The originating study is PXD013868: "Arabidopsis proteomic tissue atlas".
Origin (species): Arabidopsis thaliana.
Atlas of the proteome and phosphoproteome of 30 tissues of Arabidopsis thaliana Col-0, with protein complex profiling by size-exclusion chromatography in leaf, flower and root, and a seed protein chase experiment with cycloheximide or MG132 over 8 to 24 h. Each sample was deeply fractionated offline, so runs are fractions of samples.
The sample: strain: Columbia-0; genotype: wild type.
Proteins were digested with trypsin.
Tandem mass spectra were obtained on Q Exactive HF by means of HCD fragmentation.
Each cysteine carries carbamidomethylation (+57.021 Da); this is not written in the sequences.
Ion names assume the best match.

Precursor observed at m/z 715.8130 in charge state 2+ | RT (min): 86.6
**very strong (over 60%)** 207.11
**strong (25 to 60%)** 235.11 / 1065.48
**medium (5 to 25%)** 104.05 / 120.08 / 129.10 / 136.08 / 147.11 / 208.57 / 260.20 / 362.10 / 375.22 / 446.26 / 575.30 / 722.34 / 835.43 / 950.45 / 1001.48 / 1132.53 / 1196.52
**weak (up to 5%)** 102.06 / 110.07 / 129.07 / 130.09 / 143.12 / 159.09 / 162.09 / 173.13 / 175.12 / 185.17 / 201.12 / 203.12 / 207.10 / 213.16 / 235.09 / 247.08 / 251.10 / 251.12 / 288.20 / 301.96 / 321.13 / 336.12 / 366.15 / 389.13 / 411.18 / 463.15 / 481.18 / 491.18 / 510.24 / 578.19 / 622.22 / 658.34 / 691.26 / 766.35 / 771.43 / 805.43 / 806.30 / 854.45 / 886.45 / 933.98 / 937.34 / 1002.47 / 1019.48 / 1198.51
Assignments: y1 147.11, y2 260.20, y3 375.22, y4 446.26, y5 575.30, y6 722.34, y7 835.43, y8 950.45, y9 1065.48, y10 1196.52, b2 235.11, b3 366.15, b4 481.18, y1-H2O 129.10, y1-NH3 130.09, y6-CH4SO 658.34, y8-CH4SO 886.45, y9-CH4SO 1001.48, y10-CH4SO 1132.53, b5-H2O 578.19, a2 207.11, int. MD 247.08, int. MDD 362.10, int. M(ox)EAD 463.15, int. DDLM(ox) 491.18, immonium E 102.06, immonium M 104.05, immonium F 120.08
Shortlist:
1. SFMDDLM(ox)EADIK, 0.99
Calculated monoisotopic mass: 1429.6105 Da
Precursor mass error: +0.6 ppm
Explained intensity: 79%
Protein: Fatty-acid-binding protein 1 (FAP1, Q9M1X2)
Protein positions: 148-159
Protein's organism: Arabidopsis thaliana